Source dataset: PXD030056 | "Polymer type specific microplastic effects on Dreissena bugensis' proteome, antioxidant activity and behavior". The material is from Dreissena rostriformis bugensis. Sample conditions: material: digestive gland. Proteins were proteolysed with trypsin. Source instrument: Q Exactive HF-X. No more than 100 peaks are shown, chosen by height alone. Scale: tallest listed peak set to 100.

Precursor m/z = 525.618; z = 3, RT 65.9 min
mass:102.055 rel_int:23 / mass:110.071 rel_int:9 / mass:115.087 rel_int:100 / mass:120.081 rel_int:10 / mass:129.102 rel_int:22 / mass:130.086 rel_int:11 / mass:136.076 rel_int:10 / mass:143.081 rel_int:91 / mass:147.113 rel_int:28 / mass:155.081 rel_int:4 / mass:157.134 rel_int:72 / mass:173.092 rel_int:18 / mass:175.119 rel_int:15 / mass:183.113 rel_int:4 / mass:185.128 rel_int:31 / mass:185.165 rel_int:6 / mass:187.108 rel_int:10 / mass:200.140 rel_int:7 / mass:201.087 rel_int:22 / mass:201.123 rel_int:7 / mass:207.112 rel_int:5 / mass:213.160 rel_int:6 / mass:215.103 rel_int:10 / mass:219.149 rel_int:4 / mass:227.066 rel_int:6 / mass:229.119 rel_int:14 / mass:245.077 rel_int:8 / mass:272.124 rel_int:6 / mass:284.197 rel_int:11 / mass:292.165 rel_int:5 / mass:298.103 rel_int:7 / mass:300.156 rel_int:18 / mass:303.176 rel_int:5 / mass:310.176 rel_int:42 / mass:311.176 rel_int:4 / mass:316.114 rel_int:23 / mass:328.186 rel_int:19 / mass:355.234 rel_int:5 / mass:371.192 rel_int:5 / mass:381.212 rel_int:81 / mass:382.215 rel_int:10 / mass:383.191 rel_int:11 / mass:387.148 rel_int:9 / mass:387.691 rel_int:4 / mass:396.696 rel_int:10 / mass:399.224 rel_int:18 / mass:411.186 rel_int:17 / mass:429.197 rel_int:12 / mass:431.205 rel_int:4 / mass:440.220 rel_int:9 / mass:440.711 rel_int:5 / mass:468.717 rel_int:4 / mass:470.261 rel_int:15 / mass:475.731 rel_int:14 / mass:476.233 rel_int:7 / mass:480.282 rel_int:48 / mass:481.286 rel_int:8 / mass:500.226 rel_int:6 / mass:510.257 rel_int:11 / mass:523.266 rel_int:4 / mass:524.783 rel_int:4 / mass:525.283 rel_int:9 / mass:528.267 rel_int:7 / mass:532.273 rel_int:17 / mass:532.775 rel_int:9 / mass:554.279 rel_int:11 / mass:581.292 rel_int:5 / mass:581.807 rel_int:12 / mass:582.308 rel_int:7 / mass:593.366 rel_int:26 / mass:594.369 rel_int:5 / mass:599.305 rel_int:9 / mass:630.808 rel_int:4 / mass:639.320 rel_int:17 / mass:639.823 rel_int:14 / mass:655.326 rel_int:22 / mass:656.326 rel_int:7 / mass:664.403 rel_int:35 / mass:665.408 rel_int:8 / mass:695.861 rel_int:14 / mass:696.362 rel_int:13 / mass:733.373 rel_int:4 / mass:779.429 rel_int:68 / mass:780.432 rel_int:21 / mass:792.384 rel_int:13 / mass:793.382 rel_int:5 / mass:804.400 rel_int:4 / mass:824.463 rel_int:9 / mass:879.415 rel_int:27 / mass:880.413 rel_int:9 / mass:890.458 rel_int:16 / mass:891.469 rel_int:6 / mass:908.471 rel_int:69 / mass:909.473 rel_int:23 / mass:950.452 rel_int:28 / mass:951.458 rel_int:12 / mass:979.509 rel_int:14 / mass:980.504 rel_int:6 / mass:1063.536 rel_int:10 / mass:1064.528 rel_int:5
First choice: AIIDVLASHTNHQR (99%)
Theoretical neutral mass: 1573.8325 Da
Explained intensity: 29%
Bonds covered: 11 of 13
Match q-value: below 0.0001
Source protein: Annexin (DPMN_055249, A0A9D4HQH4)
Residues: 37-50
Precursor neutral mass: 1573.832 Da
Matched peaks:
157.134,a(2)+
185.128,b(2)+
950.452,y(8)+
879.415,y(7)+
655.326,y(5)+
328.186,internal IDV
399.224,internal DVLA
639.320,y(11)++
532.273,y(9)++
175.119,y(1)+
639.823,y(11)++ M+1
695.861,y(12)++
475.731,y(8)++
792.384,y(6)+
696.362,y(12)++ M+1
951.458,y(8)+ M+1
581.807,y(10)++
284.197,internal VLA
554.279,y(4)+
1063.536,y(9)+
396.696,y(6)++
110.071,imm(H)
532.775,y(9)++ M+1
880.413,y(7)+ M+1
656.326,y(5)+ M+1
476.233,y(8)++ M+1
582.308,y(10)++ M+1
303.176,y(2)+
793.382,y(6)+ M+1
523.266,y(9)-H2O++
387.691,y(6)-H2O++
431.205,y(7)-H2O++
630.808,y(11)-NH3++